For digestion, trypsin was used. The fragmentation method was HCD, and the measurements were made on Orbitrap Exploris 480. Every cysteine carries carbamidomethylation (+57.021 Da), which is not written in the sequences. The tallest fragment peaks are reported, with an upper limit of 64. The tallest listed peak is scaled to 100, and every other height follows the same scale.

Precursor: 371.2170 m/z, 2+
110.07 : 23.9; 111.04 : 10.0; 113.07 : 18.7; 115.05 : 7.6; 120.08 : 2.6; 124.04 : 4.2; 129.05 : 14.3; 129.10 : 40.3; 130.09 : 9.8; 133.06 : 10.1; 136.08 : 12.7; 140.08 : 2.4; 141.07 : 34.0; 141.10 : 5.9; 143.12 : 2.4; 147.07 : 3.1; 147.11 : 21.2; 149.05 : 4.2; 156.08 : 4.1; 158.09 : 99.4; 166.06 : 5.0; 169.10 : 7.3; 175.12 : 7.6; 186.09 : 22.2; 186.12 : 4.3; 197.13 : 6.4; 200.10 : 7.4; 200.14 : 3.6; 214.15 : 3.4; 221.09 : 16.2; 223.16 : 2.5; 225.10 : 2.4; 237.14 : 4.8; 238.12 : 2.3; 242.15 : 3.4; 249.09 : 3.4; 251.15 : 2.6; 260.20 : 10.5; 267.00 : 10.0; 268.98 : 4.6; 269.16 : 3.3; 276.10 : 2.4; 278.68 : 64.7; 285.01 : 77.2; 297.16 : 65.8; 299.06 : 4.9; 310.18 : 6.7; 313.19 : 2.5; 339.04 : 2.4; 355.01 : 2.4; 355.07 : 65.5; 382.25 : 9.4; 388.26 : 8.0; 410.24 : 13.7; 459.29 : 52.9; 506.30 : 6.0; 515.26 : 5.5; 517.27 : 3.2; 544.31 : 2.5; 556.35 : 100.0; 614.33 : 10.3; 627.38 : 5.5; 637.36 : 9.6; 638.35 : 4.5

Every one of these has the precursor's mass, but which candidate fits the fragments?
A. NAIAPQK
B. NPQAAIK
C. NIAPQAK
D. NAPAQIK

Best fit: D

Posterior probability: 99%
Identified fragments:
| m/z | ion |
|---|---|
| 129.10 | y(1)-H2O |
| 130.09 | y(1)-NH3 |
| 147.11 | y(1) |
| 158.09 | a(2) |
| 186.09 | b(2) |
| 260.20 | y(2) |
| 278.68 | y(5) 2+ |
| 297.16 | PAQ internal |
| 313.19 | AQI internal |
| 388.26 | y(3) |
| 410.24 | PAQI internal |
| 459.29 | y(4) |
| 556.35 | y(5) |
| 627.38 | y(6) |